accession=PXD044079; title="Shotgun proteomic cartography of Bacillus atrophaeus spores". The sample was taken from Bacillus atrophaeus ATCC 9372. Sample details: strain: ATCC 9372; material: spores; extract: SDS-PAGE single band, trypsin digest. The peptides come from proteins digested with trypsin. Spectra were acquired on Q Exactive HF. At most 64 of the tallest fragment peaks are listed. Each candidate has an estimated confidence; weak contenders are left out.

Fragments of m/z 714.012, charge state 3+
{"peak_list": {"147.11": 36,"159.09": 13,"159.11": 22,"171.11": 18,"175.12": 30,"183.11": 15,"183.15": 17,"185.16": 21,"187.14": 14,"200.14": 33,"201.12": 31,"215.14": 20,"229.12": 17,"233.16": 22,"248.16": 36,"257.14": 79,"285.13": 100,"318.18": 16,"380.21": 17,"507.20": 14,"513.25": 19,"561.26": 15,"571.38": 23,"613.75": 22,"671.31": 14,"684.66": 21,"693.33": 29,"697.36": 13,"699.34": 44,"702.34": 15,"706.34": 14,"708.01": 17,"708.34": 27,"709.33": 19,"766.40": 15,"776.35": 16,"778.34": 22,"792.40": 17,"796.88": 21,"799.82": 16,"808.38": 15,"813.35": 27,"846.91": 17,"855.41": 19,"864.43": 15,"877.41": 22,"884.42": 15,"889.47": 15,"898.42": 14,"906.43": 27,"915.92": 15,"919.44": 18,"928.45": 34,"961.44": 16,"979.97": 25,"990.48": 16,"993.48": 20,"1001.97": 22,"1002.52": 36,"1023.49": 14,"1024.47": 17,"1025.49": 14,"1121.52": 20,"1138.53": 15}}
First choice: HFLDENGFLDIETPILTK with a calcium ion in place of two protons (+37.947 Da) (unlocalised), 0.40
Measured neutral mass: 2139.014 Da
Ion assignments: y1+ (147.11), y2+ (248.16), a2+ (257.14), b2+ (285.13), GFL internal (318.18), b3-H2O+ (380.21), b4+ (513.25), y5+ (571.38), b10++ (613.75), precursor-H2O+++ (708.01), precursor-NH3+++ (708.34), b7+ (813.35), y16-H2O++ (919.44), y16++ (928.45), y17-NH3++ (993.48), y17++ (1001.97)